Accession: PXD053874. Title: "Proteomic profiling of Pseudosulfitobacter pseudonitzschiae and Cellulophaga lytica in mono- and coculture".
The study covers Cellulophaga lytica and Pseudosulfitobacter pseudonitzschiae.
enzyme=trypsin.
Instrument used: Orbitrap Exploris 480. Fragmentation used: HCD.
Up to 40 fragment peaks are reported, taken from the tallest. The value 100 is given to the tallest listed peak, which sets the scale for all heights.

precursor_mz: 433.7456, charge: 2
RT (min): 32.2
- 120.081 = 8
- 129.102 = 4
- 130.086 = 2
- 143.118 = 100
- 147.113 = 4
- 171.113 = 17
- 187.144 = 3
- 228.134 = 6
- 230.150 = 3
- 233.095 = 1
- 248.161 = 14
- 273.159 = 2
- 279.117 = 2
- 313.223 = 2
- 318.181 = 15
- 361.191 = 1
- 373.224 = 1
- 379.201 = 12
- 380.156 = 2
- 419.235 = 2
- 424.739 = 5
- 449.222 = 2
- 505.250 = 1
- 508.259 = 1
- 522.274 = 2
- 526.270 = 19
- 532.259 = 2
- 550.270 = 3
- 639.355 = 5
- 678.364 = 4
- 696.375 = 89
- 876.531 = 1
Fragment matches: y(1) +K at 147.113, y(2) +T at 248.161, y(3) +M at 379.201, y(4) +F at 526.270, y(5) +L at 639.355, y(6) +G at 696.375, b(2) +GI at 171.113, b(3) +G at 228.134, y(1)-H2O at 129.102, y(1)-NH3 at 130.086, y(2)-H2O at 230.150, y(3)-H2O at 361.191, y(4)-H2O at 508.259, y(6)-H2O at 678.364, a(2) at 143.118, precursor-H2O^2 at 424.739, int(MT) at 233.095, int(FM) at 279.117, int(GLF) at 318.181, int(GLFM) at 449.222, immonium F at 120.081
Likeliest peptide: GIGLFMTK 0.99
Formula: C40H67N9O10S | Theoretical neutral mass: 865.4732 Da | Cleavages seen: 6 of 7 | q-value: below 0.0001 | From protein: histidine kinase (Celly_3194, F0REJ6) | Residues: 730-737 | Species: Cellulophaga lytica | Neutral mass: 865.477 Da